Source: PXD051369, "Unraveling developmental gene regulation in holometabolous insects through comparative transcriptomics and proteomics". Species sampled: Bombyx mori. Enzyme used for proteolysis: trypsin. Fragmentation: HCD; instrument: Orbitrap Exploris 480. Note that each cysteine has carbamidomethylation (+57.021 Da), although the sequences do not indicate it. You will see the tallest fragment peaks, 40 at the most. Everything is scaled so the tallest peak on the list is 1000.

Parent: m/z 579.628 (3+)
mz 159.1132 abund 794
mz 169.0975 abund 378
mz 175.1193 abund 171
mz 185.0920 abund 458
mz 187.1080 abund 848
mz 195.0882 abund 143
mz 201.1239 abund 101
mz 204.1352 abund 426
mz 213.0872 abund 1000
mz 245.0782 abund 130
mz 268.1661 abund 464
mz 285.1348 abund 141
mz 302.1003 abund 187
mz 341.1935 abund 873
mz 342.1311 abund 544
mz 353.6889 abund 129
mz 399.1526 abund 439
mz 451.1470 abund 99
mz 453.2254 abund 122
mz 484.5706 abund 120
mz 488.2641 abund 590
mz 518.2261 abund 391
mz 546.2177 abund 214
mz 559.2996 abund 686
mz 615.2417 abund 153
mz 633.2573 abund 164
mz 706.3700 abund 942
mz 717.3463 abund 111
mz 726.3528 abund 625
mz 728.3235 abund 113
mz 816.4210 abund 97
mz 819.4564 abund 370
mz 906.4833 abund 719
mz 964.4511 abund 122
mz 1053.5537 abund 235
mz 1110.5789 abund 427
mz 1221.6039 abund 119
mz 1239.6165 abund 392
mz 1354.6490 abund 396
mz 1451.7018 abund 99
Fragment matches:
159.1132  a2
169.0975  b2-H2O
185.0920  int. PD-CO
187.1080  b2
195.0882  int. HG
201.1239  int. SL
204.1352  y2
213.0872  int. PD
245.0782  int. DE
268.1661  b3-H2O
285.1348  int. FH
302.1003  int. DEG
341.1935  y3
342.1311  int. PDE
353.6889  y6++
399.1526  int. PDEG
484.5706  y13+++
488.2641  y4
546.2177  int. PDEGF
559.2996  y5
633.2573  int. PDEGFS
706.3700  y6
717.3463  y13-H2O++
726.3528  y13++
819.4564  y7
906.4833  y8
1053.5537  y9
1110.5789  y10
1221.6039  y11-H2O
1239.6165  y11
1354.6490  y12
1451.7018  y13
Proposed sequence: VSVPDEGFSLFAFHGK (99%)
Mods: none
Elemental formula: C82H117N19O23
Monoisotopic mass: 1735.8570 Da
Backbone bonds with an ion: 13 of 15
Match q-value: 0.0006